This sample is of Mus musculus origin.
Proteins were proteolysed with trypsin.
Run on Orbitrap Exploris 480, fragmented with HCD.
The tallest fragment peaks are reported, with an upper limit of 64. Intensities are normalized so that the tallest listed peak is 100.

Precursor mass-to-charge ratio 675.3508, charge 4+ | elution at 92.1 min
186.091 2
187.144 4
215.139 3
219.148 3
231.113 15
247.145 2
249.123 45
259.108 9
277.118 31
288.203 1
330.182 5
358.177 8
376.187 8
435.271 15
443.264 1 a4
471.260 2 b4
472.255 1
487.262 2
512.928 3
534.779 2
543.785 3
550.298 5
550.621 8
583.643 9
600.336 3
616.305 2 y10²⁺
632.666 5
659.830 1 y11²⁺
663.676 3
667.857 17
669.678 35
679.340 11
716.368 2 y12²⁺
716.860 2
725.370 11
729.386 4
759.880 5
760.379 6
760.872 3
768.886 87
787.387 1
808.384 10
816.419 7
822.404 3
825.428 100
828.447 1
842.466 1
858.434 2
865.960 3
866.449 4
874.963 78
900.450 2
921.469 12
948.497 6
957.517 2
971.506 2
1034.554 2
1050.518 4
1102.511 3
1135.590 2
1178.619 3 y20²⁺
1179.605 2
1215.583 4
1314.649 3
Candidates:
1. LQTQLNELQAQLSQKEQAAEHYK - tentative, 60%
2. another sequence or form - tentative, 40%
Measured neutral mass: 2697.374 Da